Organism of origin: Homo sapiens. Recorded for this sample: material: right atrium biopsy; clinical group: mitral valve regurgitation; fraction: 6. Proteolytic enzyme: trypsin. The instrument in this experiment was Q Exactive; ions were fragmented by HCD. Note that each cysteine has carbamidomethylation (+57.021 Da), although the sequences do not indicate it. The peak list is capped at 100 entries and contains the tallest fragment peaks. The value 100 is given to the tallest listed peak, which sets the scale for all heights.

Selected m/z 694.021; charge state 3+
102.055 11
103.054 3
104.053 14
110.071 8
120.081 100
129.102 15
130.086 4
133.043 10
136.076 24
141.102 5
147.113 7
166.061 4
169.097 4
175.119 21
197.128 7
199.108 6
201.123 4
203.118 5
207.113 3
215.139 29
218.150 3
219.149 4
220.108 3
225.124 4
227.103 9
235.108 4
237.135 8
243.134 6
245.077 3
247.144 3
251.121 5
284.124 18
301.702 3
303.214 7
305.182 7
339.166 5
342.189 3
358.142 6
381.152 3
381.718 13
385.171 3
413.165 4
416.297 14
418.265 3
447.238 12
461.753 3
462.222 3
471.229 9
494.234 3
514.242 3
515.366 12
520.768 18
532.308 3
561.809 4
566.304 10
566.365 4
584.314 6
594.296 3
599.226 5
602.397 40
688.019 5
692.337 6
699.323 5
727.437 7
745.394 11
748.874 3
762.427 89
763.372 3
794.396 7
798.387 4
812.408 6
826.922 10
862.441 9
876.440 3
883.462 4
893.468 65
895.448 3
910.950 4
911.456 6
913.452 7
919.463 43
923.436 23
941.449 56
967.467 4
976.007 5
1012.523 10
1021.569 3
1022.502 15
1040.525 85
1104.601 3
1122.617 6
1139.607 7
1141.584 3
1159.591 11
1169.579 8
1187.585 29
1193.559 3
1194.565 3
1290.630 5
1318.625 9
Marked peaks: imm(F) = 120.081, y6 = 762.427, b9 = 1040.525, y7 = 893.468, b8 = 941.449, y15²⁺ = 919.463, y5 = 602.397, a2 = 215.139, b10 = 1187.585, b8-H2O = 923.436, y1 = 175.119, b9²⁺ = 520.768, b9-H2O = 1022.502, imm(M) = 104.053, y3 = 416.297, y6²⁺ = 381.718, y4 = 515.366, y7²⁺ = 447.238, a1 = 102.055, y6-NH3 = 745.394, a10 = 1159.591, imm(C(cam)) = 133.043, b5-H2O = 566.304, a9 = 1012.523, y13²⁺ = 826.922, b8²⁺ = 471.229, y14²⁺ = 862.441, b11 = 1318.625, b10-H2O = 1169.579, b7-H2O = 794.396, a8 = 913.452, y2 = 303.214, y9 = 1139.607, int PME = 358.142, b5 = 584.314, b2 = 243.134, y15-NH3²⁺ 13C = 911.456, b7 = 812.408, y16²⁺ = 976.007, b3-H2O = 339.166, prec-H2O³⁺ = 688.019, a11 = 1290.630, int VF-CO = 219.149, y15-NH3²⁺ = 910.950, b2-H2O = 225.124, y12²⁺ = 748.874, b10²⁺ = 594.296, y7-NH3 = 876.440, y5²⁺ = 301.702, int VF = 247.144, b8-H2O²⁺ = 462.222, int RPME = 514.242, int NAR = 342.189
ID: ELNARPMEVFMCSVLKR
Conf.: 0.99
PTMs: only the fixed ones; Explained intensity: 78%; Cleavages seen: 15 of 16